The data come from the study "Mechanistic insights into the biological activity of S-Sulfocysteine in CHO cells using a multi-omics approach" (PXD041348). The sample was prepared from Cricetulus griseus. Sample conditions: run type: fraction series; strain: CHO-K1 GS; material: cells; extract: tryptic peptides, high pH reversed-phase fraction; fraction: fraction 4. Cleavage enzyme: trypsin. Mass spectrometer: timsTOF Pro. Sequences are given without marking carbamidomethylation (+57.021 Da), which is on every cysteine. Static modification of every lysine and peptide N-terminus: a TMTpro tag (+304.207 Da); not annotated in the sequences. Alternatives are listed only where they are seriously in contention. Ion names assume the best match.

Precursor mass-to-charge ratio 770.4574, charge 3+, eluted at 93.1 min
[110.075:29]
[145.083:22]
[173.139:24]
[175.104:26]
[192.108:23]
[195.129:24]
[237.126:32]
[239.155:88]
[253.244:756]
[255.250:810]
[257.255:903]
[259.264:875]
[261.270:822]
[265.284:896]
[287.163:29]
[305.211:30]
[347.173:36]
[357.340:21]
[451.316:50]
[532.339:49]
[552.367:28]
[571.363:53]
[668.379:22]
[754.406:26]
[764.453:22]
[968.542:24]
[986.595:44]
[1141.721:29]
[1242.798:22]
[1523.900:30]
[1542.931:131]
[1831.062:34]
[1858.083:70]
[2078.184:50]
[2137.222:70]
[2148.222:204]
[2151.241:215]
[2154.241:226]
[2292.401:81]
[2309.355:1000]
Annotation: [(451.316, "y(1) +K"), (1141.721, "y(5)"), (571.363, "y(5)²⁺"), (1858.083, "y(12)"), (754.406, "b(4)"), (968.542, "b(6) +LT"), (764.453, "prec-H2O³⁺"), (2309.355, "prec")]
ID: FTNSLTTVGSNKK, 0.90
Mods: only the fixed ones; Elemental formula: C84[13C]21H176N20[15N]6O30; Calculated monoisotopic mass: 2308.3572 Da; Residues whose order the peaks leave open: T2-S4, L5-T6, T7-V8, G9-K12